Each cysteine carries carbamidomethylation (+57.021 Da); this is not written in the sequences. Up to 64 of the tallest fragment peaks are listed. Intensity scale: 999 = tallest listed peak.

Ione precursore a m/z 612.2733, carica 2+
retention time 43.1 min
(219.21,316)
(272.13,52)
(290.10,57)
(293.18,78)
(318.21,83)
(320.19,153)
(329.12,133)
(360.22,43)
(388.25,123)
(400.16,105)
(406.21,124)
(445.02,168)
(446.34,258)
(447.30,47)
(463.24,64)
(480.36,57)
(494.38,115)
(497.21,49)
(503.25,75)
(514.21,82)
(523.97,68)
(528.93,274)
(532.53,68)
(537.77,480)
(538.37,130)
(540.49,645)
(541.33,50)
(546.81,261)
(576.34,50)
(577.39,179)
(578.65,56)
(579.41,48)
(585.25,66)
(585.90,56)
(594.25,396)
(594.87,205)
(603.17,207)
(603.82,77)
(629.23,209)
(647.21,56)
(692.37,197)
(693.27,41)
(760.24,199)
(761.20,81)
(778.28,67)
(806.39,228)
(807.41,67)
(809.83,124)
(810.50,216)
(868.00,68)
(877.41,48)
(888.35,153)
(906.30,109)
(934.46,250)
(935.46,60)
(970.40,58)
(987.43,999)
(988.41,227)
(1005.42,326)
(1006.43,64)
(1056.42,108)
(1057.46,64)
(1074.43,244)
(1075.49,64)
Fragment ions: 219.21 is y2 | 318.21 is y3 | 446.34 is y4 | 577.39 is y5 | 692.37 is y6 | 806.39 is y7 | 877.41 is y8 | 934.46 is y9 | 290.10 is b2 | 647.21 is b6 | 778.28 is b7 | 906.30 is b8 | 1005.42 is b9 | 546.81 is b10²⁺ | 272.13 is b2-H2O | 329.12 is b3-H2O | 400.16 is b4-H2O | 514.21 is b5-H2O | 629.23 is b6-H2O | 760.24 is b7-H2O | 888.35 is b8-H2O | 987.43 is b9-H2O | 1074.43 is b10-H2O | 537.77 is b10-H2O²⁺ | 603.17 is prec-H2O²⁺ | 447.30 is y4 isotope | 693.27 is y6 isotope | 807.41 is y7 isotope | 935.46 is y9 isotope | 1006.43 is b9 isotope
Potential peptides:
1) ECGANDMKVSL [firm, 99%]
PTMs: only the fixed ones | Chemical formula: C48H82N14O19S2 | Monoisotopic mass: 1222.5322 Da | Bond coverage: 9 of 10 | Source protein: Uromodulin (UMOD, P07911) | Measured neutral mass: 1222.532 Da | Residues the ladder does not order: E1-C2

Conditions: The biological material was derived from Homo sapiens. Conditions of this sample: method: Orbitrap Fusion Lumos, chymotrypsin digest, CID. The peptides result from digestion with chymotrypsin. Peptides were fragmented with CID. Expect fragment mass errors of up to 0.5 m/z.